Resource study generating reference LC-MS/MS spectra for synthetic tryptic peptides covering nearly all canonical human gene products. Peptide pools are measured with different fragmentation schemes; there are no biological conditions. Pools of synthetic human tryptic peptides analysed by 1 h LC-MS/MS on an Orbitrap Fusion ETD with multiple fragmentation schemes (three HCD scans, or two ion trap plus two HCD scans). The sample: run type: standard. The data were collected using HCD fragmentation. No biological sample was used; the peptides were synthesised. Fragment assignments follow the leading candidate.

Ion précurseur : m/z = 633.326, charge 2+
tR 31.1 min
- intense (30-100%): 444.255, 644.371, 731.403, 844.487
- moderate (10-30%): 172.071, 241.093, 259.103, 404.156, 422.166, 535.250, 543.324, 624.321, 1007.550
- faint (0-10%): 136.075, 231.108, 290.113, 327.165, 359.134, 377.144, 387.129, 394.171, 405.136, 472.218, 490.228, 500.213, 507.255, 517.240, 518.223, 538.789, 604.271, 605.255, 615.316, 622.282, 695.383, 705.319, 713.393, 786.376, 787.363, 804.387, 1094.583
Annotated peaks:
ion	m/z
y4	444.26
y5	543.32
y6	644.37
y7	731.40
y8	844.49
y9	1007.55
y10	1094.58
b2	172.07
b3	259.10
b4	422.17
b5	535.25
b6	622.28
y7-H2O	713.39
y10-H2O(2+)	538.79
b3-H2O	241.09
b4-H2O	404.16
b4-NH3	405.14
b5-H2O	517.24
b5-NH3	518.22
b6-H2O	604.27
b6-NH3	605.26
b7-H2O	705.32
b8-H2O	804.39
a3	231.11
a4	394.17
a5	507.26
precursor-H2O(2+)	624.32
Y immonium	136.08
Rank 1: NGSYLSTVPTAR - 0.99
Modifications: none
Chemical formula: C54H88N16O19
Calculated mass: 1264.6412 Da
Bonds covered: 7 of 11
Measured neutral mass: 1264.637 Da
Stretches of unproven order: N1-G2, P9-R12